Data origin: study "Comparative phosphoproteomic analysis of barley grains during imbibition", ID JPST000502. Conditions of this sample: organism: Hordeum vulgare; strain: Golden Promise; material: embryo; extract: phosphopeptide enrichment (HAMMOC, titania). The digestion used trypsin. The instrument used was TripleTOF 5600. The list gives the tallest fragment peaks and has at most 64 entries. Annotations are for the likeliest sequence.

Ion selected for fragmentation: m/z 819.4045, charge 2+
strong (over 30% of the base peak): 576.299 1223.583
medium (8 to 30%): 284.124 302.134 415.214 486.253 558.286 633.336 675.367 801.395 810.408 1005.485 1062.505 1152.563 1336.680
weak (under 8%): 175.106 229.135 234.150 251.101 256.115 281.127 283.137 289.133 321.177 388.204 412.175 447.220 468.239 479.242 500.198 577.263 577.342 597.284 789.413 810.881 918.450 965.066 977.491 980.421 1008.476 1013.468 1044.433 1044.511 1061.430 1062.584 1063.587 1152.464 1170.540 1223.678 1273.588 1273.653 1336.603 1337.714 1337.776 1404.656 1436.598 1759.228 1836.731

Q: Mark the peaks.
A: y2 +SK 234.150 | y3 +S 321.177 | y5 +GT 479.242 | y6 +P 576.299 | y7 +V 675.367 | y8 +N 789.413 | y9 +E 918.450 | y10 +S 1005.485 | y11 +F 1152.563 | y12 +A 1223.583 | y13 +L 1336.680 | b3 +DSV 302.134 | b4 +L 415.214 | b5 +A 486.253 | b6 +F 633.336 | b10 1062.505 | b14 1404.656 | y6-H2O 558.286 | b3-H2O 284.124 | b5-H2O 468.239 | b10-H2O 1044.511 | parent-H2O 2+ 810.408 | parent-NH3 2+ 810.881

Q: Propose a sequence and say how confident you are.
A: DSVLAFSENVPGTSSK
Estimated probability: 99%

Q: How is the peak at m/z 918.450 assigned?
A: m/z 918.450 corresponds to y9, i.e. the last 9 residues (ENVPGTSSK), charge 1+.